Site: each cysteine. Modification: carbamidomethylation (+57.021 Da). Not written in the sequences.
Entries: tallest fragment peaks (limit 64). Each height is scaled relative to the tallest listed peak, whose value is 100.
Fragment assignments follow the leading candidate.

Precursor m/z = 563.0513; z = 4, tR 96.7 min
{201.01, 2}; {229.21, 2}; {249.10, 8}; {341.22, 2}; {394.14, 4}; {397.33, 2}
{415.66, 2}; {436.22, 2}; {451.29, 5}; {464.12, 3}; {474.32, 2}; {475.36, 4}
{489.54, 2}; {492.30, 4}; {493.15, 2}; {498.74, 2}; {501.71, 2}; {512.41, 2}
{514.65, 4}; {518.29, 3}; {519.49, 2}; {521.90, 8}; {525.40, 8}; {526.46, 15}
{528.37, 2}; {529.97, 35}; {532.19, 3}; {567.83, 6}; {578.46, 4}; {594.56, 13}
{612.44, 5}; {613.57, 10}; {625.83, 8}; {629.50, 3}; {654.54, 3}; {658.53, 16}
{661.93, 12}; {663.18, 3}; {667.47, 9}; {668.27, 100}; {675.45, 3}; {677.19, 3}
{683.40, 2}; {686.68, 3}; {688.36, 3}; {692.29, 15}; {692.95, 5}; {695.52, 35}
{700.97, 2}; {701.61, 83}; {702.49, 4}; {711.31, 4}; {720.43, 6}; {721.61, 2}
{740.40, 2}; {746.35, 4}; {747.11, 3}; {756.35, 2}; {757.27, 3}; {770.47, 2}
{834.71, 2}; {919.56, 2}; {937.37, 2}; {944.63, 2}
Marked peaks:
y2	249.10
b2	229.21
b6	612.44
b7	740.40
b14++	692.29
b17++	834.71
b19++	919.56
b19+++	613.57
b21+++	701.61
y3-H2O	394.14
b20-H2O+++	661.93
b18+++ or b6-H2O	594.56
Peptide call: DIKAAIKAASEGPMKGVLGYTE
Assignment confidence: 0.99
Precursor mass error: -0.5 ppm
Intensity explained: 30%
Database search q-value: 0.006
Observed mass: 2248.176 Da
Order taken from the database: D1-I2, K3-I6, A8-M14, K15-V17, L18-G19

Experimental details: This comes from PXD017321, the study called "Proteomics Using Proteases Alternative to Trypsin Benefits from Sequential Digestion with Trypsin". The sample under study is from Schizosaccharomyces pombe OY26. Conditions of this sample: strain: oy26; material: whole cell lysate; extract: in-gel digest with GluC. Proteolysis was carried out with Glu-C. Measured on LTQ Orbitrap Elite (CID). MS2 resolution: low (0.5 m/z tolerance).